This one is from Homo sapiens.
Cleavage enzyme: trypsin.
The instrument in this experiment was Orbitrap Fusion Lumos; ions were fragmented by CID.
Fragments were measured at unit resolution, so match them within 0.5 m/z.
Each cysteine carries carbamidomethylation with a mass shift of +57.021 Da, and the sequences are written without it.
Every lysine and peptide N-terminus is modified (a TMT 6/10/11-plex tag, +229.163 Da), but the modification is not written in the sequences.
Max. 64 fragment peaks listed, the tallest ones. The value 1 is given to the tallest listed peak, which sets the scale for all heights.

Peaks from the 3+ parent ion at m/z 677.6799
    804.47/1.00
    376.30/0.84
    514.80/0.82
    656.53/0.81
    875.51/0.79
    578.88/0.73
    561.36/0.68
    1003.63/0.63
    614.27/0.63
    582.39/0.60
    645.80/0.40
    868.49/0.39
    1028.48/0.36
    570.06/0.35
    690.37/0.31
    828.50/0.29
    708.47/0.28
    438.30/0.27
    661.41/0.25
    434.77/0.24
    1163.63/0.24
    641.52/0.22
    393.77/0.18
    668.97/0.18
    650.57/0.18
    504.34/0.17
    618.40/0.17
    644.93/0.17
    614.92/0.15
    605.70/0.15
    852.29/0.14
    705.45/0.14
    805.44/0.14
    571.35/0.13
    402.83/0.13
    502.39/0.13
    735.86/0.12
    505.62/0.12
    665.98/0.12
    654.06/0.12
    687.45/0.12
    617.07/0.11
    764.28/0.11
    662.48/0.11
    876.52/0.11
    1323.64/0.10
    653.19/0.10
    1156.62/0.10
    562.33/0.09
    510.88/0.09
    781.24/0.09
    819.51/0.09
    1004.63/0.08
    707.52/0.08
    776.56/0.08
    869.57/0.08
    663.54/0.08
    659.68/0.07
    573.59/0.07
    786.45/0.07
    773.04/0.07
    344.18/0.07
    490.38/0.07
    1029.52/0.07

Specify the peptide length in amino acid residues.
13 amino acid residues.

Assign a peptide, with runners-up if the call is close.
LFQSVAQCCM(+15.99)GQK (99%)

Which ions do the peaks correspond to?
376.30	y1
504.34	y2
561.36	y3
708.47	y4
868.49	y5
434.77	y5²⁺
1028.48	y6
514.80	y6²⁺
1156.62	y7
578.88	y7²⁺
614.27	y8²⁺
707.52	y10²⁺
490.38	b2
618.40	b3
705.45	b4
804.47	b5
875.51	b6
438.30	b6²⁺
1003.63	b7
502.39	b7²⁺
1163.63	b8
582.39	b8²⁺
1323.64	b9
735.86	b10²⁺
764.28	b11²⁺
828.50	b12²⁺
690.37	y4-H2O
687.45	b4-H2O
786.45	b5-H2O
573.59	b8-H2O²⁺
819.51	b12-H2O²⁺
776.56	a5
562.33	y3 iso1
805.44	b5 iso1
869.57	y5 iso1
876.52	b6 iso1
1004.63	b7 iso1
1029.52	y6 iso1

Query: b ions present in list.
b2, b3, b4, b5, b6, b7, b8, b9, b10, b11 and b12.

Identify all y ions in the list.
y1, y2, y3, y4, y5, y6, y7, y8 and y10.

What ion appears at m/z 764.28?
The peak at m/z 764.28 is the ion b11²⁺, which here means the first 11 residues (LFQSVAQCCMG), charge 2+.